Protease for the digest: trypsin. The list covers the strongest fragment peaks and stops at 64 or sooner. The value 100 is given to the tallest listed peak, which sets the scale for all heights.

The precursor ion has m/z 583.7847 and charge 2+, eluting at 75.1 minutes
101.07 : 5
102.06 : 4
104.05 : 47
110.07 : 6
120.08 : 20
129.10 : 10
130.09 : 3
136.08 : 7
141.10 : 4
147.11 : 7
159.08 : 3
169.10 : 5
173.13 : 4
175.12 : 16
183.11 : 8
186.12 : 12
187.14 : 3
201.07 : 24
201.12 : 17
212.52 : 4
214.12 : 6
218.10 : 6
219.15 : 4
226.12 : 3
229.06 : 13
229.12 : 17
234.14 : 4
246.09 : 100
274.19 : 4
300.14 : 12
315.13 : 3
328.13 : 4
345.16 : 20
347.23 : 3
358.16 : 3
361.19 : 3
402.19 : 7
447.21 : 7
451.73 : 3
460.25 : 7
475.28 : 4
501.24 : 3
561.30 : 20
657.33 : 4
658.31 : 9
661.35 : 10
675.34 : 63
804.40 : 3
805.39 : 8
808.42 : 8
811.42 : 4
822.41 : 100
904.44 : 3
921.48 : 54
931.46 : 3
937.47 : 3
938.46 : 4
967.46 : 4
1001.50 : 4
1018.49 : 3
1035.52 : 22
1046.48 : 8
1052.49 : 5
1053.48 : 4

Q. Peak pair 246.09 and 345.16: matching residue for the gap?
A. The interval measures 99.07 and matches valine (V), residue mass 99.07.

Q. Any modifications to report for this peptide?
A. Yes, carbamidomethylation on E7.

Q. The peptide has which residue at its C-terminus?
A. R (arginine).

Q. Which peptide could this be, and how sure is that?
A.
1) MNVFNTE[Carbamidomethyl]VR [0.90]

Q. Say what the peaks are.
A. 104.05: imm(M), 120.08: imm(F), 175.12: y1, 186.12: internal NV-CO, 214.12: internal NV, 218.10: a2, 229.06: b2-NH3, 246.09: b2, 274.19: y2, 328.13: b3-NH3, 345.16: b3, 361.19: internal NVF, 460.25: y3, 561.30: y4, 657.33: y5-H2O, 658.31: y5-NH3, 675.34: y5, 804.40: y6-H2O, 805.39: y6-NH3, 822.41: y6, 904.44: y7-NH3, 921.48: y7, 1018.49: y8-NH3, 1035.52: y8

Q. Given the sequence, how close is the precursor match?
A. Theory gives m/z 583.7848; the error is then -0.1 ppm.

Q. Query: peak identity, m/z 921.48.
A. The annotation at m/z 921.48 is y7, which stands for the last 7 residues (VFNTEVR), charge 1+.

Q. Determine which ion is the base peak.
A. Peak at m/z 822.41, assigned y6: the last 6 residues (FNTEVR), charge 1+.

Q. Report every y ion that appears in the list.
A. y1, y2, y3, y4, y5, y6, y7 and y8.